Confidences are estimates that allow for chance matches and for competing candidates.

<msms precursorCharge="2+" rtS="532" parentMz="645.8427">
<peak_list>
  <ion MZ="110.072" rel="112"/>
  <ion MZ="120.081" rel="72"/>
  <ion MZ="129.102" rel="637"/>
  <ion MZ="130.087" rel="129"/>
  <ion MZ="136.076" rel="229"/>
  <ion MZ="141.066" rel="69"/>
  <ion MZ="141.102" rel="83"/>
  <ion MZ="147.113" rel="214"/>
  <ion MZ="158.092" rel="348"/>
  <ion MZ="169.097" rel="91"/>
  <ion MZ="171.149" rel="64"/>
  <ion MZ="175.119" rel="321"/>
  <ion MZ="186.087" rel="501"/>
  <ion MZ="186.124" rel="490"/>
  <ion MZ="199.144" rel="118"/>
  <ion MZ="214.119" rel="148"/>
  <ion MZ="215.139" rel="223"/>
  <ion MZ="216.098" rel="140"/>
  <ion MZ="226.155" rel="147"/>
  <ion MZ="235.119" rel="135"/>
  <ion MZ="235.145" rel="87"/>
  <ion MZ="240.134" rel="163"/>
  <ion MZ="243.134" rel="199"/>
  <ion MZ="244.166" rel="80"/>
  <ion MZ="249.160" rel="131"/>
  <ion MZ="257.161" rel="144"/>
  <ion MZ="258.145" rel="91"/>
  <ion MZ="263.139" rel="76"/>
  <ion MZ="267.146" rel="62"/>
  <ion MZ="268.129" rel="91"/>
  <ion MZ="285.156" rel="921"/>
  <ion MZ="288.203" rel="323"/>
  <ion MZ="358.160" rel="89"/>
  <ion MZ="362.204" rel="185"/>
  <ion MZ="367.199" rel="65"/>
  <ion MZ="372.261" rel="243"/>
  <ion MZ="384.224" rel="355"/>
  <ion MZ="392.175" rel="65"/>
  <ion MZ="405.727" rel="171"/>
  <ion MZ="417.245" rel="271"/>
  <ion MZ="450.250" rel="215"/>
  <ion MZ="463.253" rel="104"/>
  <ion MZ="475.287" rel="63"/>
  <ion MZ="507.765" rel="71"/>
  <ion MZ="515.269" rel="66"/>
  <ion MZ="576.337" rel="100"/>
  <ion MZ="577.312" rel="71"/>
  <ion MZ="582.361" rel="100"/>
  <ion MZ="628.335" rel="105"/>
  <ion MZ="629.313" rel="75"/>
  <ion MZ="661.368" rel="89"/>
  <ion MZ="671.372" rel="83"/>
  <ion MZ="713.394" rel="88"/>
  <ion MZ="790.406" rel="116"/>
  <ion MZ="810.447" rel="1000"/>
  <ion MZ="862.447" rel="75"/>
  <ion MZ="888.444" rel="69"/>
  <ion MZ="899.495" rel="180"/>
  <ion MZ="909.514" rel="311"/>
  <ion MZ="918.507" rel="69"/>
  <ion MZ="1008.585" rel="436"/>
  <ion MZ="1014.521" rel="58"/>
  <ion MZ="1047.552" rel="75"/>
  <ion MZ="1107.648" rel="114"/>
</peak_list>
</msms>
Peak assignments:
y1+ +K: 147.11
y3+ +SQ: 362.20
y4+ +I: 475.29
y5+ +W: 661.37
y6+ +E: 790.41
y7+ +K: 918.51
y8+ +E: 1047.55
b2+ +LE: 243.13
b5+ +EKE: 629.31
y1-H2O+: 129.10
y1-NH3+: 130.09
y2-H2O+: 257.16
y2-NH3+: 258.15
y8-H2O++: 515.27
a2+: 215.14
Peptide call: LEEKEWISQK via the M+1 peak
Estimated confidence: good, 90%
Modifications: none
Elemental formula: C58H92N14O19
Matched intensity: 20%

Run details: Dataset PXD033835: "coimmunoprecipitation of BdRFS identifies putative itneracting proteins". The sample was sourced from Brachypodium distachyon. The protease here was trypsin. Fragmentation: HCD; instrument: Q Exactive HF.